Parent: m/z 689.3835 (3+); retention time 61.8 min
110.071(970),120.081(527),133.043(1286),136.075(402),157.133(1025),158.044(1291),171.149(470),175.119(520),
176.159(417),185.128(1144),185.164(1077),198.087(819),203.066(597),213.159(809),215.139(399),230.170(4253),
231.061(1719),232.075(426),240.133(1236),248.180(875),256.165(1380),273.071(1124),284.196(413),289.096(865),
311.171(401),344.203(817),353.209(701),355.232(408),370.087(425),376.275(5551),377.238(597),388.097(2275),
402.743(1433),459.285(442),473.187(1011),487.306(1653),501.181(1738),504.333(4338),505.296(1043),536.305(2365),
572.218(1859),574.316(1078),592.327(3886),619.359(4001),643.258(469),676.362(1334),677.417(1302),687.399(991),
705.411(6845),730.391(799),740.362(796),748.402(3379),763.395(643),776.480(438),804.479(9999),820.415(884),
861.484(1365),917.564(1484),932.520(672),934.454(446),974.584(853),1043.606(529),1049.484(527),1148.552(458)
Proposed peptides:
#1 (tmt)-FQSIVIGC(cam)ALEDQK(tmt), probability 99%
Mods: a TMT 6/10/11-plex tag on the N-terminus, carbamidomethylation on C8 and a TMT 6/10/11-plex tag on K14
Calculated monoisotopic mass: 2065.1284 Da
Precursor error: +0.2 ppm
Intensity explained: 65%
Organism: Homo sapiens
Observed mass: 2065.129 Da
Peak identities: [(120.081, "imm F"), (133.043, "imm C(cam)"), (157.133, "internal AL-CO"), (185.128, "internal AL"), (185.164, "internal IV-CO"), (213.159, "internal IV"), (230.170, "cleaved tag"), (232.075, "internal C(cam)A"), (289.096, "internal GC(cam)A"), (376.275, "y1"), (377.238, "b1"), (487.306, "y2-NH3"), (504.333, "y2"), (505.296, "b2"), (574.316, "b3-H2O"), (592.327, "b3"), (619.359, "y3"), (677.417, "a4"), (687.399, "b4-H2O"), (705.411, "b4"), (730.391, "y4-H2O"), (748.402, "y4"), (776.480, "a5"), (804.479, "b5"), (861.484, "y5"), (917.564, "b6"), (932.520, "y6"), (974.584, "b7")]

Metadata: Proteolytic enzyme: trypsin.